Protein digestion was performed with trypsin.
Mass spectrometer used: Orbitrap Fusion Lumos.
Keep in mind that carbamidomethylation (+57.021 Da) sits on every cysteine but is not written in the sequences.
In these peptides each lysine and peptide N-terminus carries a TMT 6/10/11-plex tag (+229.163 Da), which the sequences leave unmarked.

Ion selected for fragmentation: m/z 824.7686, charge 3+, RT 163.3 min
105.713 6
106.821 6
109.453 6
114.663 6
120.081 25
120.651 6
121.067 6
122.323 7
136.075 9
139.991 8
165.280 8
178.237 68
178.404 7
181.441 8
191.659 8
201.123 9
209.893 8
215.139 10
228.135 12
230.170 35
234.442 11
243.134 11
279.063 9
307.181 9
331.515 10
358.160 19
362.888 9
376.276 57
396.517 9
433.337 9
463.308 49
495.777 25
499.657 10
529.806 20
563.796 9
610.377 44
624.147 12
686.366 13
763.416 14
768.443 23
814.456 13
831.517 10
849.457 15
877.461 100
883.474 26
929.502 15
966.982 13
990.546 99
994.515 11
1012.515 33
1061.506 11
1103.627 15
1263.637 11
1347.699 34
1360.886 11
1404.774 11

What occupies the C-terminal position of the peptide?
It is lysine (K).

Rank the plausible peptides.
LDFTGNLIEDIEDGTFSK
Estimated probability: 99%

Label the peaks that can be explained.
120.081 = immonium F | 215.139 = internal IE-CO | 228.135 = internal NL | 230.170 = tag ion | 243.134 = internal IE | 358.160 = internal IED | 376.276 = y1 | 463.308 = y2 | 610.377 = y3 | 763.416 = b5 | 768.443 = y5 | 877.461 = b6 | 883.474 = y6 | 990.546 = b7 | 1012.515 = y7 | 1103.627 = b8 | 1347.699 = b10

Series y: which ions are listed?
y1, y2, y3, y5, y6 and y7.

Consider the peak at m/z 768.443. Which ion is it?
That's y5 at m/z 768.443, in other words the last 5 residues (GTFSK), charge 1+.

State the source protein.
Mimecan (OGN, A0ABI7X2D5), residues 148 to 165.

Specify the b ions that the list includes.
b5, b6, b7, b8 and b10.